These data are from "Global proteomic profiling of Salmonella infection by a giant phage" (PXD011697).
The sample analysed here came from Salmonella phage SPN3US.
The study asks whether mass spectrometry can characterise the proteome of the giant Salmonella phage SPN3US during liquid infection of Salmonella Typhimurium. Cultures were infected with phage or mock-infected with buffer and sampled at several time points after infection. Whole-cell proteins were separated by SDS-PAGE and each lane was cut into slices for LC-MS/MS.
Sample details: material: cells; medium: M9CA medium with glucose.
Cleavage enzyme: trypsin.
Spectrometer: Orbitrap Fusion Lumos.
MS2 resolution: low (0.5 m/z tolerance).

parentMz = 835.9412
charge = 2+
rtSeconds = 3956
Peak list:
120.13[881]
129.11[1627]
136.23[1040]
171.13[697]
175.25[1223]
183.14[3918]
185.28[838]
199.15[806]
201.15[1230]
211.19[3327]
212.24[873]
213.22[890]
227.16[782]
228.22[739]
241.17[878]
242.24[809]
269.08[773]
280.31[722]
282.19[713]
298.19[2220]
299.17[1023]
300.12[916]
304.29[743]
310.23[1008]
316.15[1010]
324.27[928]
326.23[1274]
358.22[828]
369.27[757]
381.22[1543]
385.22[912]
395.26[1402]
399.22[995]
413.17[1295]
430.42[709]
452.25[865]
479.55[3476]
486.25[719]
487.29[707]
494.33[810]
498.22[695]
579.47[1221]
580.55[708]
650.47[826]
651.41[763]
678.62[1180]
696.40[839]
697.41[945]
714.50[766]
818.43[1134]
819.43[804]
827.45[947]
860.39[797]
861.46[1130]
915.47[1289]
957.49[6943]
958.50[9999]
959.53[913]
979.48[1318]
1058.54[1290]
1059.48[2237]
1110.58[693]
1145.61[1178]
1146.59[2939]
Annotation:
175.25	y1 +R
650.47	y6
860.39	y8 +PL
957.49	y9 +P
479.55	y9^2
1058.54	y10 +T
1145.61	y11 +S
678.62	y13^2 +PL
201.15	b2 +LS
316.15	b3 +D
413.17	b4 +P
714.50	b7 +LST
183.14	b2-18
298.19	b3-18
395.26	b4-18
696.40	b7-18
385.22	a4
498.22	a5
136.23	imm. Y
Ranked matches:
1. LSDPLSTPPLASGPYR: 99%
Elemental formula: C75H119N19O24
Theoretical neutral mass: 1669.8675 Da
Mass error: +0.2 ppm
Bond coverage: 9 of 15
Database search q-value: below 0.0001
Precursor neutral mass: 1669.868 Da
Order not fixed by the main ion series: L1-S2, P9-L10, A11-Y15